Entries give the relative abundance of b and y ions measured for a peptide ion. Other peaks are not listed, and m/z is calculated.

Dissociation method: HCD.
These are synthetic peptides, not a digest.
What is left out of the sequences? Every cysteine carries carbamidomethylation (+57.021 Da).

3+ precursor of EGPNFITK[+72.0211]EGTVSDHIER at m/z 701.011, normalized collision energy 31
175.119/62.7% = y1; 187.071/12.5% = b2; 277.656/4.8% = y4^2+; 304.162/23.3% = y2; 378.685/14.6% = y6^2+
398.167/5.9% = b4; 417.246/19.8% = y3; 428.220/49.5% = y7^2+; 478.743/6.2% = y8^2+; 507.254/27.7% = y9^2+
545.235/7.1% = b5; 554.305/62.0% = y4; 571.775/9.0% = y10^2+; 573.277/13.6% = b10^2+; 669.331/20.8% = y5
671.833/43.9% = y11^2+; 673.335/7.3% = b12^2+; 722.357/89.5% = y12^2+; 756.363/78.7% = y6; 759.367/2.7% = b7
778.899/51.0% = y13^2+; 842.894/8.3% = b15^2+; 852.434/26.1% = y14^2+; 855.432/44.7% = y7; 909.455/23.7% = y15^2+
956.480/17.9% = y8; 957.981/3.0% = y16^2+; 1013.501/100.0% = y9; 1142.544/41.1% = y10; 1246.595/1.8% = b11
1342.660/6.7% = y11; 1443.707/10.4% = y12

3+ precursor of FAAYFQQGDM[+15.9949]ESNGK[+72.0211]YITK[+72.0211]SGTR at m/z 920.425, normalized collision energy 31
175.119/70.4% = y1; 219.113/56.3% = b2; 276.167/5.2% = y2; 290.150/48.9% = b3; 310.672/2.2% = y5^2+
333.188/40.9% = y3; 361.196/8.6% = y6^2+; 417.738/2.2% = y7^2+; 420.220/65.9% = y4; 453.213/28.8% = b4
600.282/6.8% = b5; 620.336/41.1% = y5; 721.384/100.0% = y6; 728.340/7.3% = b6; 792.897/2.5% = y13^2+
834.468/73.3% = y7; 963.404/2.5% = b16^2+; 997.531/68.3% = y8; 1016.468/4.2% = y17^2+; 1028.447/3.8% = b9
1154.031/6.7% = y19^2+; 1170.528/3.5% = b19^2+; 1197.647/11.2% = y9; 1254.669/9.8% = y10; 1304.525/4.8% = b11
1368.712/6.9% = y11; 1505.600/4.3% = b13; 1562.622/4.6% = b14; 1925.801/1.0% = b16

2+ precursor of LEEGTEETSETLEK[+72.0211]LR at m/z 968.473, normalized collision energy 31
175.119/100.0% = y1; 243.134/34.9% = b2; 288.203/11.3% = y2; 372.177/19.4% = b3; 488.319/18.8% = y3
524.288/2.6% = y8^2+; 530.246/4.9% = b5; 617.362/19.0% = y4; 703.854/0.5% = y11^2+; 730.446/7.0% = y5
788.331/3.0% = b7; 831.493/16.5% = y6; 960.536/9.3% = y7; 1047.568/18.8% = y8; 1105.453/1.1% = b10
1148.616/52.2% = y9; 1277.658/15.9% = y10; 1406.701/13.5% = y11; 1564.770/6.6% = y13; 1693.813/3.9% = y14

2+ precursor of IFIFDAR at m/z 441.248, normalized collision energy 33
175.119/13.7% = y1; 246.156/100.0% = y2; 261.160/21.0% = b2; 361.183/7.0% = y3; 508.251/30.1% = y4
621.336/68.1% = y5; 768.404/37.1% = y6